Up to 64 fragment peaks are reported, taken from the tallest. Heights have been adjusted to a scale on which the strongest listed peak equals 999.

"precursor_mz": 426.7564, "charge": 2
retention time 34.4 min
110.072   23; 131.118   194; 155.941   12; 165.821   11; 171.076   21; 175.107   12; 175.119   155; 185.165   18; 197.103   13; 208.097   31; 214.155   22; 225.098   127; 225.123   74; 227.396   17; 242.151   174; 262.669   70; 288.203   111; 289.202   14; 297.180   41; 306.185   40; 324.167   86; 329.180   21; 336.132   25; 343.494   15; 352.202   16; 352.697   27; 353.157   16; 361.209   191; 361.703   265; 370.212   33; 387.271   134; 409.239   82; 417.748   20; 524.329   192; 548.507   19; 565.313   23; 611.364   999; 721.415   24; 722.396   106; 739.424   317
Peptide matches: {"IQSHVIR": "99%"}
PTMs: none
Calculated monoisotopic mass: 851.4977 Da
Mass error: +0.6 ppm
Matched intensity: 86%
Bonds covered: 6 of 6
From protein: Pyridoxal kinase (PDXK, O00764)
Organism: Homo sapiens
Neutral mass: 851.498 Da
Stretches of unproven order: none
Ions assigned:
110.072 → H immonium
175.119 → y1
197.103 → internal SH-CO
214.155 → a2
225.098 → internal SH
225.123 → b2-NH3
242.151 → b2
262.669 → y4^2
288.203 → y2
297.180 → y5-H2O^2
306.185 → y5^2
324.167 → internal SHV
329.180 → b3
353.157 → internal QSH
361.209 → y6-H2O^2
361.703 → y6-NH3^2
370.212 → y6^2
387.271 → y3
417.748 → precursor-H2O^2
524.329 → y4
565.313 → b5
611.364 → y5
721.415 → y6-H2O
722.396 → y6-NH3
739.424 → y6

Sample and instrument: The origin of the sample is Homo sapiens. The experiment used HCD for fragmentation.